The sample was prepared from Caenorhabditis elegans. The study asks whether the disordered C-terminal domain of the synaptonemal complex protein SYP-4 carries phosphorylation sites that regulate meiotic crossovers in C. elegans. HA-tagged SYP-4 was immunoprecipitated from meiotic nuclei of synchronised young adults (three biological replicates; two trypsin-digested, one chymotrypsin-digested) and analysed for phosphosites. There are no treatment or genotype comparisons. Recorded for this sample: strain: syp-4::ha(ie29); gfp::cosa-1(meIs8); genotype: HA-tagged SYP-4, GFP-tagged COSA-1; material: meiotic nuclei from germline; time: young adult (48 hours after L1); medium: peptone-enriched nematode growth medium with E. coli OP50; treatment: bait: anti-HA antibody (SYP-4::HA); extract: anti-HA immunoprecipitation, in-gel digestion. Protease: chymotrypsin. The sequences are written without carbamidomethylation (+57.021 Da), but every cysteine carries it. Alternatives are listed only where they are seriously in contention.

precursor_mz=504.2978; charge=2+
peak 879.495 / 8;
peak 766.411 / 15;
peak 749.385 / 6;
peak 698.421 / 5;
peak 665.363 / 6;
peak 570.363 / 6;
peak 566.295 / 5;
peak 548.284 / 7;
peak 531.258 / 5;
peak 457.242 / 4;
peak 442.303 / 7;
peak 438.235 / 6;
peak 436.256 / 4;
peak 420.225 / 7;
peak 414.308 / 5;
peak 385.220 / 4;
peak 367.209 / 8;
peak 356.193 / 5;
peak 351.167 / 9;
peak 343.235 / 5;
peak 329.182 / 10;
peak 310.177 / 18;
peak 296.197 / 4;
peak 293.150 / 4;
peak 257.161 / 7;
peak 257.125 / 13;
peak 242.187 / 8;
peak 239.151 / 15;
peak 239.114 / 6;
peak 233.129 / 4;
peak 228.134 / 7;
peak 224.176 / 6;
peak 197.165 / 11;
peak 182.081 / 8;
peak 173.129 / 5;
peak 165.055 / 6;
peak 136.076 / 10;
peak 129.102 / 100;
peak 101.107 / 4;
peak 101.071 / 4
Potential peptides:
- KLTVQQKY, probability 99%
Modified residues: none | Elemental formula: C46H78N12O13 | Monoisotopic mass: 1006.5811 Da | Matched intensity: 45% | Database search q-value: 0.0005 | Organism: Caenorhabditis elegans
Fragment ions: 101.07 is immonium Q, 101.11 is a1, 136.08 is immonium Y, 182.08 is y1, 224.18 is b2-H2O, 242.19 is b2, 293.15 is y2-NH3, 310.18 is y2, 329.18 is TVQ internal, 343.24 is b3, 356.19 is VQQ internal, 385.22 is QQK internal, 414.31 is a4, 420.23 is y3-H2O, 438.24 is y3, 442.30 is b4, 457.24 is TVQQ internal, 548.28 is y4-H2O, 566.30 is y4, 570.36 is b5, 665.36 is y5, 698.42 is b6, 749.39 is y6-NH3, 766.41 is y6, 879.50 is y7